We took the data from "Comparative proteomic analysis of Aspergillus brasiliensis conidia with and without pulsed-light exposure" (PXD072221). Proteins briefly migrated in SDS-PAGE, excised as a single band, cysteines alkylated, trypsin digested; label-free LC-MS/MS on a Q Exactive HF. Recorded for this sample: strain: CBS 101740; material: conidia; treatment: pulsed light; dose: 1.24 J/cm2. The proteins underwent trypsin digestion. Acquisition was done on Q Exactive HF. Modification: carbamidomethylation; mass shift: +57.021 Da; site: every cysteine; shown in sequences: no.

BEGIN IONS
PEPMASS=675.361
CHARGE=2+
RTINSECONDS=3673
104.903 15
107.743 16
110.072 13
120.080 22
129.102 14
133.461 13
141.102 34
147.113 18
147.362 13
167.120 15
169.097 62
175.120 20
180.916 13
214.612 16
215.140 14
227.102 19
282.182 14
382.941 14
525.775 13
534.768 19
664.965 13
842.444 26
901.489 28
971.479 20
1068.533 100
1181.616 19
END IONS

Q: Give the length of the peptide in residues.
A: Residues: 11.

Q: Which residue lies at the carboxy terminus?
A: The residue is arginine (R).

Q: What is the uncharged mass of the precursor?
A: The expression (m/z − 1.00728) × 2 evaluates to 1348.707 Da.

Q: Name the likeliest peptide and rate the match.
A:
- APLPEYVEYIR - 99%

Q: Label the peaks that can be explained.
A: a2 141.102 | b2 169.097 | y1 175.120 | int PE 227.102 | b3 282.182 | y8-18(2+) 525.775 | y8(2+) 534.768 | y6 842.444 | y7 971.479 | y8 1068.533 | y9 1181.616

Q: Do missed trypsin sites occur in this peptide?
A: There are none.

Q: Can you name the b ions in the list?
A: b2 and b3.

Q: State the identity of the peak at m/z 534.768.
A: The ion y8(2+) accounts for m/z 534.768: the last 8 residues (PEYVEYIR), charge 2+.